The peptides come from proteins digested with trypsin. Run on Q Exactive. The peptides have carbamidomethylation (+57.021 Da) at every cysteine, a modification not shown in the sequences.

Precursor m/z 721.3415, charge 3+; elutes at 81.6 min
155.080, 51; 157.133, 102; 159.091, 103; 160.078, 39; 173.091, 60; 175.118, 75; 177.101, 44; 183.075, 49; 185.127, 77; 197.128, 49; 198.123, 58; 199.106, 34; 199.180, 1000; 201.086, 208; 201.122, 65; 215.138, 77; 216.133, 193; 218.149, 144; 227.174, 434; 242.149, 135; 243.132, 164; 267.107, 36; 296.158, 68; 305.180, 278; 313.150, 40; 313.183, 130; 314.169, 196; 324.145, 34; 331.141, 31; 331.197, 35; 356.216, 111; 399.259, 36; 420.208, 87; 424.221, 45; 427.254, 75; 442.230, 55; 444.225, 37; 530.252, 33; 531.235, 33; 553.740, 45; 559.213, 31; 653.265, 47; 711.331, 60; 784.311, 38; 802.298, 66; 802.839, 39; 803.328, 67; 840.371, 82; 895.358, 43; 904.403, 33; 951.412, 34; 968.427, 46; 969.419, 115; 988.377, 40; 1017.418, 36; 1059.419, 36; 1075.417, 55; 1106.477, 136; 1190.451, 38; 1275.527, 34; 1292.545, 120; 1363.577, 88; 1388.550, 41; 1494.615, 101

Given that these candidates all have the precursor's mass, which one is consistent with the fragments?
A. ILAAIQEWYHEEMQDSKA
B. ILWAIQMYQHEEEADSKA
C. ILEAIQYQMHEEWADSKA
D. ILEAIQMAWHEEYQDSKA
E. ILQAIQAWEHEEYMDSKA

The answer is D.

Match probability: 0.99
Interpreted peaks: 218.15 (y2), 305.18 (y3), 420.21 (y4), 711.33 (y6), 840.37 (y7), 969.42 (y8), 1106.48 (y9), 553.74 (y9²⁺), 1292.55 (y10), 1363.58 (y11), 1494.62 (y12), 968.43 (y16²⁺), 227.17 (b2), 356.22 (b3), 427.25 (b4), 201.12 (y2-NH3), 530.25 (y5-H2O), 531.24 (y5-NH3), 951.41 (y8-H2O), 1275.53 (y10-NH3), 802.84 (y13-H2O²⁺), 803.33 (y13-NH3²⁺), 199.18 (a2), 399.26 (a4), 157.13 (internal-AI-CO), 173.09 (internal-EA-CO), 183.08 (internal-EA-H2O), 185.13 (internal-AI), 198.12 (internal-SK-H2O), 201.09 (internal-EA), 215.14 (internal-LE-CO), 216.13 (internal-SK), 242.15 (internal-IQ), 243.13 (internal-LE), 267.11 (internal-HE), 296.16 (internal-LEA-H2O), 313.18 (internal-AIQ), 314.17 (internal-LEA), 324.15 (internal-WH), 331.14 (internal-QMA), 442.23 (internal-EAIQ), 444.23 (internal-AIQM), 559.21 (internal-HEEY), 159.09 (W immonium)